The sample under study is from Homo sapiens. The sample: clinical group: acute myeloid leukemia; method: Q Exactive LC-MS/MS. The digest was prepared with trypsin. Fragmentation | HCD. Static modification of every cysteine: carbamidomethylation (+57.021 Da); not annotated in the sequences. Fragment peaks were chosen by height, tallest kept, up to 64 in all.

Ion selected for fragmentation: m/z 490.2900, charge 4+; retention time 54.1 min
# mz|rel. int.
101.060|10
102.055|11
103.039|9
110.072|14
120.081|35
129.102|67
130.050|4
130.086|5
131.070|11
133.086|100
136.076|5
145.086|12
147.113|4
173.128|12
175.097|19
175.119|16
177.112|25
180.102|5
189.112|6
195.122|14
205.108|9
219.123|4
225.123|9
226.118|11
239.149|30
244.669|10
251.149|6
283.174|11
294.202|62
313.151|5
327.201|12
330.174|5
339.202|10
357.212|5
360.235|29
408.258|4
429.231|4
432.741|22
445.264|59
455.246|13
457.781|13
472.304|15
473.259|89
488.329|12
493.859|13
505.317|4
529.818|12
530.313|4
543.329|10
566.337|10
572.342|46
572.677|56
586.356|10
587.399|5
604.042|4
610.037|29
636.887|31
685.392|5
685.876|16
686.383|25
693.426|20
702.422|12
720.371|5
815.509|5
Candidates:
1) [+43.0058]-SLSNKLTLDKLDVKGKR, probability 0.99
Elemental formula: C84H152N26O27
Monoisotopic mass: 1957.1320 Da
Mass error: -0.6 ppm
Matched intensity: 39%
Explained peaks: 294.202 (y5^2+), 572.677 (y15^3+ iso1), 572.342 (y15^3+), 636.887 (y11^2+), 610.037 (y16^3+), 360.235 (y3), 686.383 (b6), 693.426 (y12^2+), 175.119 (y1), 472.304 (y8^2+), 457.781 (y16^4+), 529.818 (y9^2+), 488.329 (y4), 702.422 (y6), 226.118 (b2-H2O), 586.356 (y10^2+), 543.329 (y14^3+), 244.669 (y4^2+), 587.399 (y5), 685.392 (y6-NH3), 357.212 (int. LDK), 330.174 (int. SNK), 313.151 (b3-H2O), 815.509 (y7), 505.317 (y13^3+), 408.258 (y7^2+)